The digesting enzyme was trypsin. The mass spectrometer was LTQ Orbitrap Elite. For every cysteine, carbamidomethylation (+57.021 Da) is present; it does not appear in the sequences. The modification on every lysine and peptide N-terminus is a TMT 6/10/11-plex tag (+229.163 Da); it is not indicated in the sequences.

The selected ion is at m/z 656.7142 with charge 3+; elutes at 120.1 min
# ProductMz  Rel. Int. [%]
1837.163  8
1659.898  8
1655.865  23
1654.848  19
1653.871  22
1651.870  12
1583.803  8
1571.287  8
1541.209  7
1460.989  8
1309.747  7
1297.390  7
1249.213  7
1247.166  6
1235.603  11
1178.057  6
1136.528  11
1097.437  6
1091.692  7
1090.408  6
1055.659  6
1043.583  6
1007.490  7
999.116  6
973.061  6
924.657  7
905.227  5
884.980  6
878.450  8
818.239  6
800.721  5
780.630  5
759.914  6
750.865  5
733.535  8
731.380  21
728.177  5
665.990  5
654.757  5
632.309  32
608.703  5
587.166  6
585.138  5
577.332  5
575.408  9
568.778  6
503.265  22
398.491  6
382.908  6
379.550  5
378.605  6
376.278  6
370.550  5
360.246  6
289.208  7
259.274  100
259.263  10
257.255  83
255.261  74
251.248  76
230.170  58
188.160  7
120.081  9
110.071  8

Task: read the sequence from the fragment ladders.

Precursor: m/z 656.7142; charge: 3+; neutral mass: 1967.121 Da.

The b ladder begins at 1.007 (a proton) and is read from the N-terminus:
b(n) 503.265: +502.258 = perhaps C(+57.02) + L/I, or S + W, after taking off the terminal +229.16 (order unknown)
b(n) 632.309: +129.044 = E
b(n) 731.380: +99.071 = V
b(n) 878.450: +147.070 = F
b(n) 1007.490: +129.040 = E
b(n) 1136.528: +129.038 = E
b(n) 1235.603: +99.075 = V
What is left from the last b ion to MH+ less water: 714.51 = a gap consistent with K(+229.16) + K(+229.16)

Partial sequence: [gap 502.258]EVFEEV[gap 714.51].

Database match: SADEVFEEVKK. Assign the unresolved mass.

[TMT6plex]-SAD accounts for the 502.258 gap (calc. 502.259).
K[TMT6plex]K[TMT6plex] accounts for the 714.51 gap (calc. 714.516).
Whole peptide: calculated 1967.118 Da, measured 1967.121.

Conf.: 99%
Assignments: {"230.170": "whole tag", "632.309": "b4", "503.265": "b3", "731.380": "b5", "1235.603": "b9", "1136.528": "b8", "120.081": "imm(F)", "878.450": "b6", "733.535": "y2", "289.208": "a1", "1007.490": "b7", "376.278": "y1", "360.246": "a2"}